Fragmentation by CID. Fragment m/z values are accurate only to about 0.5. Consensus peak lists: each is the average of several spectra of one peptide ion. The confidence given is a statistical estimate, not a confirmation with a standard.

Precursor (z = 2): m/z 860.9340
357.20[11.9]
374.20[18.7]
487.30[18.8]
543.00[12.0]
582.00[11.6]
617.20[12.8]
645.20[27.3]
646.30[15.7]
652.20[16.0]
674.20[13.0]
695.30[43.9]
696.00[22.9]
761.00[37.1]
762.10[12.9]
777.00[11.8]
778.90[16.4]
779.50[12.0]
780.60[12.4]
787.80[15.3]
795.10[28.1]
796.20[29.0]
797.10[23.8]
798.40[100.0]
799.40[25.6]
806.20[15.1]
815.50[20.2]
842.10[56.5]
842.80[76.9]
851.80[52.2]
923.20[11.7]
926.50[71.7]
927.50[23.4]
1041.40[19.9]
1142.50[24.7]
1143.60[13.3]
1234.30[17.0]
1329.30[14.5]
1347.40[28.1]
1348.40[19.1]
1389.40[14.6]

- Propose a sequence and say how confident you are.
    EAMSC(cam)TDKPTLINLK - 0.99

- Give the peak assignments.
  374.20 [y3] | 487.30 [y4] | 798.40 [y7] | 926.50 [y8] | 1041.40 [y9] | 1142.50 [y10] | 1389.40 [y12] | 695.30 [y12²⁺] | 761.00 [y13²⁺] | 796.20 [y14²⁺] | 795.10 [b7] | 923.20 [b8] | 1234.30 [b11] | 1347.40 [b12] | 674.20 [b12²⁺] | 777.00 [b7-H2O] | 652.20 [a6 or y11²⁺] | 851.80 [precursor-H2O²⁺] | 799.40 [y7+i] | 927.50 [y8+i] | 1143.60 [y10+i] | 1348.40 [b12+i]

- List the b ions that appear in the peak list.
  b7, b8, b11 and b12.

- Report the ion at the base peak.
  m/z 798.40 represents y7, namely the last 7 residues (PTLINLK), charge 1+.